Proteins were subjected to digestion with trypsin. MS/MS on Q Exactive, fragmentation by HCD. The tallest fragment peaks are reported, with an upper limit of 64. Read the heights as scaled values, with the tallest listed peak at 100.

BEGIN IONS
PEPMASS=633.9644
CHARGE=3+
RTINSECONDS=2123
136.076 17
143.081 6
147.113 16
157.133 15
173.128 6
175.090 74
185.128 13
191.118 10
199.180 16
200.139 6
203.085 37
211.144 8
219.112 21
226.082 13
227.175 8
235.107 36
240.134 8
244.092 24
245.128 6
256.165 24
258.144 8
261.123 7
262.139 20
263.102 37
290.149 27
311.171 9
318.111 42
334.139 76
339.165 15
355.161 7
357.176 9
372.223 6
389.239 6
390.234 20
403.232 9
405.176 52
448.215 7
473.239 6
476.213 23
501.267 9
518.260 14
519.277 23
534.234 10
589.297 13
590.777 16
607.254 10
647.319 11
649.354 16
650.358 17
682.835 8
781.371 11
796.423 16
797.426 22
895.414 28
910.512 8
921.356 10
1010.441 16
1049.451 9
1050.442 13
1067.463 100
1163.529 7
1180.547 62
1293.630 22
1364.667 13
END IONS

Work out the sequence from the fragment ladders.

The precursor ion at m/z 633.9644 carries charge 3+, so its neutral mass is 1898.871 Da.

y-ion series, C-terminus onward, starting at 19.018 (water plus a proton):
y1 147.113: +128.095 = K
y2 262.139: +115.026 = D
y3 390.234: +128.095 = K
y4 519.277: +129.043 = E
y6 781.371: +262.094 = possibly D + F, or M + M
y7 895.414: +114.043 = N
y8 1010.441: +115.027 = D
y9 1067.463: +57.022 = G
y10 1180.547: +113.084 = L/I
y11 1293.630: +113.083 = L/I
y12 1364.667: +71.037 = A
End of the y ladder to MH+: 535.21 = an unassigned stretch

Reading from the N-terminal end, the b series starts at a proton (1.007):
b2 203.085: +202.078 = possibly A + M, or D + S, or T + T
b3 318.111: +115.026 = D
b(n) 607.254: +289.143 = an unassigned stretch

Given the precursor mass, the b ion at 318.111 and the y ion at 1364.667 break bonds that are 218.11 apart: possibly A + F

These steps get as far as [gap 202.078]D[gap 218.11]ALLGDN[gap 262.094]EKDK, leaving the gaps open. I and L are not distinguished.

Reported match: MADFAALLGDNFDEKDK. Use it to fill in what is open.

202.078: MA, 202.078 by calculation
218.11: FA, 218.106 by calculation
262.094: FD, 262.095 by calculation
Whole peptide: calculated 1898.872 Da, measured 1898.871.

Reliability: confident
Assigned peaks: y1 147.11, y2 262.14, y3 390.23, y4 519.28, y6 781.37, y7 895.41, y7^2+ 448.22, y8 1010.44, y9 1067.46, y9^2+ 534.23, y10 1180.55, y10^2+ 590.78, y11 1293.63, y11^2+ 647.32, y12 1364.67, y12^2+ 682.84, b2 203.09, b3 318.11, b6 607.25, y3-H2O 372.22, y4-H2O 501.27, y9-H2O 1049.45, y9-NH3 1050.44, y10-NH3 1163.53, a2 175.09, int AA 143.08, int AL-CO 157.13, int AL 185.13, int FA-CO 191.12, int LL-CO 199.18, int FA 219.11, int LL 227.18, int DF-CO 235.11, int EK-H2O 240.13, int AAL 256.17, int EK 258.14, int DF 263.10, int FAA 290.15, int ADF 334.14, int FAAL 403.23, int ADFA 405.18
Further peaks fit a co-eluting peptide: ENLLFPYLEK/2 at m/z 633.34, with b2 244.09, b3 357.18, y3 389.24, y5 649.35, y6 796.42